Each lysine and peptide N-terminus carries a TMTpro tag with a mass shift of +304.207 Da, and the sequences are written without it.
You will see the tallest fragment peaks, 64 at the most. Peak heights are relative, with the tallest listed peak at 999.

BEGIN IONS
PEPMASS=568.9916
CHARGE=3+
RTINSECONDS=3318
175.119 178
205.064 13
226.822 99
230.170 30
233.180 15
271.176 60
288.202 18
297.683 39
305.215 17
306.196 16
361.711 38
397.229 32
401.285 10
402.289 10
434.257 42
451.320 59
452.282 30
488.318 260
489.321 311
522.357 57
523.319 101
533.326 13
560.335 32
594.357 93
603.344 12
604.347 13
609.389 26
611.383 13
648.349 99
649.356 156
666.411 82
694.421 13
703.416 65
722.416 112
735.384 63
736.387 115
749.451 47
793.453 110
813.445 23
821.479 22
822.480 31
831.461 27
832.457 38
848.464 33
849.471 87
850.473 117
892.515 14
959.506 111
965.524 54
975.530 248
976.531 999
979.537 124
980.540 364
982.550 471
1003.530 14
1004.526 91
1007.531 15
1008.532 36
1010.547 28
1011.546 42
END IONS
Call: FAAQAVM(+15.99)GSAK [90%]
Theoretical neutral mass: 1703.9526 Da | Intensity explained: 14% | Backbone bonds with an ion: 10 of 10 | Neutral mass: 1703.953 Da
Peak assignments: y1 = 451.320, y2 = 522.357, y3 = 609.389, y4 = 666.411, y5 = 813.445, b1 = 452.282, b2 = 523.319, b3 = 594.357, b4 = 722.416, b5 = 793.453, b6 = 892.515, y5-CH4SO = 749.451, a4 = 694.421, cleaved tag = 305.215
Likely co-fragmented peptide: EVDSIIR/2 at m/z 568.34, with y1 = 175.119, y2 = 288.202, y3 = 401.285, y4 = 488.318, b2 = 533.326, y5 = 603.344, b3 = 648.349, b4 = 735.384, b5 = 848.464

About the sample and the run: Cleaved with trypsin. MS instrument: Orbitrap Fusion Lumos.